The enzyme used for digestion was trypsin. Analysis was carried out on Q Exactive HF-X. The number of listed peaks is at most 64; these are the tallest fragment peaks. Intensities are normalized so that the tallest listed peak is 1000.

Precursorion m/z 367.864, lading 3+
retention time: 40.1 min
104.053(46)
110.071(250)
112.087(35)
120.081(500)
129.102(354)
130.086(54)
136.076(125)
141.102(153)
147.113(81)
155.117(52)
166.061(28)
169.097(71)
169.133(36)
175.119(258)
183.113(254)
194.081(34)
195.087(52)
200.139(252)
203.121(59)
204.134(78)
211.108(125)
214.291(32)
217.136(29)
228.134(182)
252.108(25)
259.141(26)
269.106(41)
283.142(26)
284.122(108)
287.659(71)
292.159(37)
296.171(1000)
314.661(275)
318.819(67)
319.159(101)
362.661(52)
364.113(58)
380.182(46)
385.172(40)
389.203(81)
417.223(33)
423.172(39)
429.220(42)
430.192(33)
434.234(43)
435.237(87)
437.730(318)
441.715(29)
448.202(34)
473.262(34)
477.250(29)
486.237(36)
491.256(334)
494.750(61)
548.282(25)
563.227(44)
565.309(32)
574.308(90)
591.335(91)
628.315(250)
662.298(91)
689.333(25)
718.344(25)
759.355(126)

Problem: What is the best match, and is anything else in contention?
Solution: LNPADPYRR
ID confidence: 99%

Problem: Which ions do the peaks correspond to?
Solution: 175.119 (y1 +R); 591.335 (y4 +PYR); 296.171 (y4++); 389.203 (y6++ +AD); 437.730 (y7++ +P); 494.750 (y8++ +N); 228.134 (b2 +LN); 574.308 (y4-NH3); 287.659 (y4-NH3++); 689.333 (y5-NH3); 429.220 (y7-NH3++); 486.237 (y8-NH3++); 211.108 (b2-NH3); 200.139 (a2); 283.142 (internal-NPA); 284.122 (internal-PAD); 417.223 (internal-PYR); 112.087 (imm. R-NH3); 136.076 (imm. Y)